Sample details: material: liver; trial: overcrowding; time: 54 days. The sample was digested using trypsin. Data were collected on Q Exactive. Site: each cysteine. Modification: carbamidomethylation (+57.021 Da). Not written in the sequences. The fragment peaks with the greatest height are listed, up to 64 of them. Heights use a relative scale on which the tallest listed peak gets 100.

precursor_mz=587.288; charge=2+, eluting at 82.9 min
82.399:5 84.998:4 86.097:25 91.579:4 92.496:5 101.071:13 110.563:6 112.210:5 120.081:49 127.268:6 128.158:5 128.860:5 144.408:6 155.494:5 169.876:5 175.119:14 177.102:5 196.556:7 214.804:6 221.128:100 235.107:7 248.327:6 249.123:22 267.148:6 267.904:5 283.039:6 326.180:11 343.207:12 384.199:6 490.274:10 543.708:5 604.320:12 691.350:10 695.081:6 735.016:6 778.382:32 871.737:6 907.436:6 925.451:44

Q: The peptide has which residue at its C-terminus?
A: Arginine (R)

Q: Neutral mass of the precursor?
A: Applying (m/z − 1.00728) × 2 yields 1172.561 Da.

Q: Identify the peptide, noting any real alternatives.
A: TFFSSNFPAR
ID confidence: secure
Other candidates: n/a

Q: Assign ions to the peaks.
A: [(175.119, "y1+"), (343.207, "y3+"), (490.274, "y4+"), (604.320, "y5+"), (691.350, "y6+"), (778.382, "y7+"), (925.451, "y8+"), (249.123, "b2+"), (326.180, "y3-NH3+"), (907.436, "y8-H2O+"), (221.128, "a2+"), (235.107, "FS internal"), (120.081, "imm F")]